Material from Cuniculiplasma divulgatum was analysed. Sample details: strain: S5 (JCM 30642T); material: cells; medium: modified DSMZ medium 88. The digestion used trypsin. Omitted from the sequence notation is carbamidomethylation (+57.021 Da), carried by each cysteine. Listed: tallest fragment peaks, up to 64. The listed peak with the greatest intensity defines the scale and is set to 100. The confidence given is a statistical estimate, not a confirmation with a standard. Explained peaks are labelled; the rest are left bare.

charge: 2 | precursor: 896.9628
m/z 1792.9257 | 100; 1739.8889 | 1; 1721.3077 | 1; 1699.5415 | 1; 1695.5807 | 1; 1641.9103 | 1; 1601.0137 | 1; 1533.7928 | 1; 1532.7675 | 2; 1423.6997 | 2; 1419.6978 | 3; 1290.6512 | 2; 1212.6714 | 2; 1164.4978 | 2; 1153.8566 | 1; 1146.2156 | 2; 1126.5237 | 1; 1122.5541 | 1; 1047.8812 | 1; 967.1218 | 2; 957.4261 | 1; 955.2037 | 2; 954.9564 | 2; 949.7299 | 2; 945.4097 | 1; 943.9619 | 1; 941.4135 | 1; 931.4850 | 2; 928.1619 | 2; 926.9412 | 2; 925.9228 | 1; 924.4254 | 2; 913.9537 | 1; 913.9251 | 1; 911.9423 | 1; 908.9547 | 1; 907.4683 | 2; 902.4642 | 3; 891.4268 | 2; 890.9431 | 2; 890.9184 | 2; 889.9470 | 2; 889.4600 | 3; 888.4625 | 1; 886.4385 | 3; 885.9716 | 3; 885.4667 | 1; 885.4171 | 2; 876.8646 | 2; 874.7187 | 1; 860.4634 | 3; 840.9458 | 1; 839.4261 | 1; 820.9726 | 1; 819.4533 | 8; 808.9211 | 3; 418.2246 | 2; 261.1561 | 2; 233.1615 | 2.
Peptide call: no confident match